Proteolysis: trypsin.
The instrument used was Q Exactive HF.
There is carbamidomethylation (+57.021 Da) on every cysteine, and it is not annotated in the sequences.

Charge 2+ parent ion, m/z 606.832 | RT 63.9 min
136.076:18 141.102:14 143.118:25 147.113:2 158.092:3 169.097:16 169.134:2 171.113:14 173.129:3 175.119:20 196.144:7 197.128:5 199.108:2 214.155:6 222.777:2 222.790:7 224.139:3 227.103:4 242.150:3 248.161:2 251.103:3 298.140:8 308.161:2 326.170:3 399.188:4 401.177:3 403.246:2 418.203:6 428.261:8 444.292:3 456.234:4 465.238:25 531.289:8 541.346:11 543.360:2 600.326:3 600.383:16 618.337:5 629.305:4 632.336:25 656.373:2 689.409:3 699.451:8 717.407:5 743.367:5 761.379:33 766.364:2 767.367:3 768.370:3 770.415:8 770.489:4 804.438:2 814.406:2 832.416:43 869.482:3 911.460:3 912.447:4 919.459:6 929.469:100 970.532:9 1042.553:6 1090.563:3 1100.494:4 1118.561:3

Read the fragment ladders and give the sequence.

Neutral precursor mass: 1211.649 Da, from m/z 606.832 at charge 2+.

y series from the C-terminal end, starting value H2O + H+ (19.018):
y1 175.119: +156.101 = R
y3 418.203: +243.084 = a gap, perhaps D + Q, or E + N, or G + W
y4 531.289: +113.086 = L/I
y5 632.336: +101.047 = T
y6 761.379: +129.043 = E
y7 832.416: +71.037 = A
y8 929.469: +97.053 = P
y9 1042.553: +113.084 = L/I
Subtract the last y ion from the whole peptide (MH+): 170.10 = a gap, perhaps A + V, or G + L/I

Putting the steps together: <gap 170.10>LPAETL<gap 243.084>R. This is not a full sequence. L stands for leucine or isoleucine, which have the same mass.

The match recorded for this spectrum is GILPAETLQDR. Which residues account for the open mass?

170.10: GI, 170.106 by calculation
243.084: QD, 243.086 by calculation
Its calculated mass is 1211.651 Da, and the precursor gives 1211.649.

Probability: 0.99
Peak annotations: 141.10 -> int. PA-CO; 143.12 -> a2; 158.09 -> y1-NH3; 169.10 -> int. PA; 171.11 -> b2; 175.12 -> y1; 214.16 -> int. LQ-CO; 242.15 -> int. LQ; 298.14 -> int. PAE; 308.16 -> y5-NH3++; 399.19 -> int. PAET; 401.18 -> y3-NH3; 418.20 -> y3; 456.23 -> y8-H2O++; 465.24 -> y8++; 531.29 -> y4; 632.34 -> y5; 743.37 -> y6-H2O; 761.38 -> y6; 814.41 -> y7-H2O; 832.42 -> y7; 911.46 -> y8-H2O; 912.45 -> y8-NH3; 929.47 -> y8; 1042.55 -> y9